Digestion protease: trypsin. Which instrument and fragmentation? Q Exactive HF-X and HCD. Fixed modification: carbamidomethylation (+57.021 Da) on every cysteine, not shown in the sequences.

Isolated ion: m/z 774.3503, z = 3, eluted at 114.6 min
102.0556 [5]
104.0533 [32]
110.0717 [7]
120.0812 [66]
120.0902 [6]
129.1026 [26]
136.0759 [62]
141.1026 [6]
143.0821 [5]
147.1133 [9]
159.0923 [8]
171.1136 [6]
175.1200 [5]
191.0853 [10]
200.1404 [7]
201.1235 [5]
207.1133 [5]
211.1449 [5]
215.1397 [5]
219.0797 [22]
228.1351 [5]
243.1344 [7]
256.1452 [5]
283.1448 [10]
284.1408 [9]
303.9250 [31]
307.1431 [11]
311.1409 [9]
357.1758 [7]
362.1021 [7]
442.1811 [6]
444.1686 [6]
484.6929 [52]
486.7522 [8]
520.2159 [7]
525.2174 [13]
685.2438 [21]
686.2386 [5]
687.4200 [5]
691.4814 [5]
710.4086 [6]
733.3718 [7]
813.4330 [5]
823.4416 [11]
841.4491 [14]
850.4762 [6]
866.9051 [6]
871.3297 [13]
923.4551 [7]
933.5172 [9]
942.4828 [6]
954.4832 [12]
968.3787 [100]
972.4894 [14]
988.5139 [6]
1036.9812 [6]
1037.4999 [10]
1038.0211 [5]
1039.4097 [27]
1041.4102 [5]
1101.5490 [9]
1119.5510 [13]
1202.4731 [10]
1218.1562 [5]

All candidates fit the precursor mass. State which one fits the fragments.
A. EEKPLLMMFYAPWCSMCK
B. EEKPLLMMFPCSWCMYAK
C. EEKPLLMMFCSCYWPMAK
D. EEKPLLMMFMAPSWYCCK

Chosen: A (EEKPLLMMFYAPWCSMCK). b and y ions matched: 15 for A, 7 for B, 7 for C and 8 for D.

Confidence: secure
Annotated peaks:
m/z 147.11: y1
m/z 307.14: y2
m/z 525.22: y4
m/z 685.24: y5
m/z 871.33: y6
m/z 968.38: y7
m/z 484.69: y7++
m/z 1039.41: y8
m/z 520.22: y8++
m/z 1202.47: y9
m/z 710.41: b6
m/z 841.45: b7
m/z 972.49: b8
m/z 486.75: b8++
m/z 1119.55: b9
m/z 129.10: y1-H2O
m/z 823.44: b7-H2O
m/z 954.48: b8-H2O
m/z 1101.55: b9-H2O
m/z 102.06: a1
m/z 191.09: int SM-CO
m/z 211.14: int PL
m/z 219.08: int SM
m/z 256.15: int PW-CO
m/z 283.14: int FY-CO
m/z 284.14: int PW
m/z 311.14: int FY
m/z 442.18: int MFY
m/z 444.17: int PWC
m/z 104.05: immonium M
m/z 120.08: immonium F
m/z 136.08: immonium Y
m/z 159.09: immonium W